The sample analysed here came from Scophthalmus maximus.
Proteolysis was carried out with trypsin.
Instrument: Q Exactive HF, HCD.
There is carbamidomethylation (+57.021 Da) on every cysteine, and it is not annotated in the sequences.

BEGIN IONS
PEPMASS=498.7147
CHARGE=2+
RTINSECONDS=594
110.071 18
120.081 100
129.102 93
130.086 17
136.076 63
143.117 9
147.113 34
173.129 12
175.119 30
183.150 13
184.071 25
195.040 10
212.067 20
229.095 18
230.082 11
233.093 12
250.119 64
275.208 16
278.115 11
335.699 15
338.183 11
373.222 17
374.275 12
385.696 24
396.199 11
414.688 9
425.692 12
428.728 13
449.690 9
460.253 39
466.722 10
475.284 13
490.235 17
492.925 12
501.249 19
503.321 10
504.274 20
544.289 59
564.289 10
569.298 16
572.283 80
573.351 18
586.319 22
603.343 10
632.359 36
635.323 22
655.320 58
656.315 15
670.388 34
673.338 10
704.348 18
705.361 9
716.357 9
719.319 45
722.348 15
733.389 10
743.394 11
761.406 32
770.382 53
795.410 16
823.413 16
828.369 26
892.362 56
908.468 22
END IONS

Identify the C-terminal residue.
R = arginine.

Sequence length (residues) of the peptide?
Length: 7 residues.

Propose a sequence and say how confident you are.
1) NYM(ox)AYYR (99%)

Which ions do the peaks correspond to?
136.076 Imm-Y, 175.119 y1, 250.119 a2, 278.115 b2, 338.183 y2, 501.249 y3, 572.283 y4, 655.320 y5-CH4SO, 719.319 y5

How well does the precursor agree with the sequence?
The theoretical m/z is 498.7158, which gives an error of -2.3 ppm.